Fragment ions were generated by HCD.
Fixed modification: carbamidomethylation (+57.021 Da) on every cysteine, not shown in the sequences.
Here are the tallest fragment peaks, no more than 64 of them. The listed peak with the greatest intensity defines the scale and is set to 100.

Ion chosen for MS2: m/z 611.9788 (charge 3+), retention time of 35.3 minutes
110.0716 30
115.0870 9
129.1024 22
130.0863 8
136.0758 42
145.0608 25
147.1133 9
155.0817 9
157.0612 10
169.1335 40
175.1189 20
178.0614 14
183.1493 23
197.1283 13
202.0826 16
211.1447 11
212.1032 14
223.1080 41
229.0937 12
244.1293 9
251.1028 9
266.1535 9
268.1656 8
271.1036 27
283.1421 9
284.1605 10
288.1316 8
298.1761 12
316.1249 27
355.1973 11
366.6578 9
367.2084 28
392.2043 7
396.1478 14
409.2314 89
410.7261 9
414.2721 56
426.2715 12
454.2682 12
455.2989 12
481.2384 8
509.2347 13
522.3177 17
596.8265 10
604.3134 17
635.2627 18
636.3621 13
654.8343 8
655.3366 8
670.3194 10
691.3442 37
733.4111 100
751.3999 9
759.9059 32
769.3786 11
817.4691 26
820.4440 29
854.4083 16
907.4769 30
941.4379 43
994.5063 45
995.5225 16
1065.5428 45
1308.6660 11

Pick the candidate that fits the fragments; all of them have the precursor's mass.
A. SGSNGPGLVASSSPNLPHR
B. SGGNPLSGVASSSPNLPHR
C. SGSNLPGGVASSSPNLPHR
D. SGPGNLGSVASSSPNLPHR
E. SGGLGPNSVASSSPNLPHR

B, SGGNPLSGVASSSPNLPHR. b and y ions that find a matching peak: 14 for A, 19 for B, 14 for C, 16 for D and 15 for E.

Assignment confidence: 99%
Ion assignments: 175.12 [y1]; 409.23 [y3]; 522.32 [y4]; 636.36 [y5]; 733.41 [y6]; 367.21 [y6++]; 820.44 [y7]; 410.73 [y7++]; 907.48 [y8]; 994.51 [y9]; 1065.54 [y10]; 1308.67 [y13]; 654.83 [y13++]; 759.91 [y15++]; 145.06 [b2]; 202.08 [b3]; 316.12 [b4]; 670.32 [b8]; 769.38 [b9]; 392.20 [y3-NH3]; 751.40 [y15-NH3++]; 396.15 [b5-NH3]; 509.23 [b6-NH3]; 288.13 [a4]; 183.15 [PL-CO internal]; 211.14 [PL internal]; 212.10 [NP internal]; 229.09 [GGN internal]; 244.13 [SGV internal]; 298.18 [PLS internal]; 355.20 [PLSG internal]; 454.27 [PLSGV internal]; 110.07 [Imm-H]; 655.34 [y13++ iso1]